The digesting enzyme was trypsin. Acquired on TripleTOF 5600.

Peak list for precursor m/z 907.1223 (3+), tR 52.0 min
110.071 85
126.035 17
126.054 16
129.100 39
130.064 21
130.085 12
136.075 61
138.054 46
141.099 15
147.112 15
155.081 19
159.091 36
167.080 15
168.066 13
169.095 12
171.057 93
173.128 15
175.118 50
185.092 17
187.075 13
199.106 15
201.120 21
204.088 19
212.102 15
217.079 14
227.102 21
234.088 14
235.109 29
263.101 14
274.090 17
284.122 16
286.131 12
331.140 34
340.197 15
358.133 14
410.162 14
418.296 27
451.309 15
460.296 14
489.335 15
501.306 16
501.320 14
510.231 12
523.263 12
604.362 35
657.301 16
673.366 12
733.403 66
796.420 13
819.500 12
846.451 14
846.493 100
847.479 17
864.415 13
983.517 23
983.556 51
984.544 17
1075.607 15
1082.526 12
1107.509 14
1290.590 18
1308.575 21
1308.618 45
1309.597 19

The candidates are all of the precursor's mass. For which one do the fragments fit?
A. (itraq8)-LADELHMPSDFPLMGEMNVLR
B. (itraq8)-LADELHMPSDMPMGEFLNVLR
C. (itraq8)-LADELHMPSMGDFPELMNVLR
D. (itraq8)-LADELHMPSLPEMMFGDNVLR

Option D. Totals of matched b and y ions: 8 for A, 8 for B, 8 for C and 11 for D.

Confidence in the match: 0.99
Peak assignments: 110.071 is immonium H, 175.118 is y1, 418.296 is b1, 489.335 is b2, 501.320 is y4, 604.362 is b3, 673.366 is y6, 733.403 is b4, 846.493 is b5, 983.556 is b6, 1082.526 is y9, 1107.509 is y19-NH3++, 1290.590 is y11-H2O, 1308.618 is y11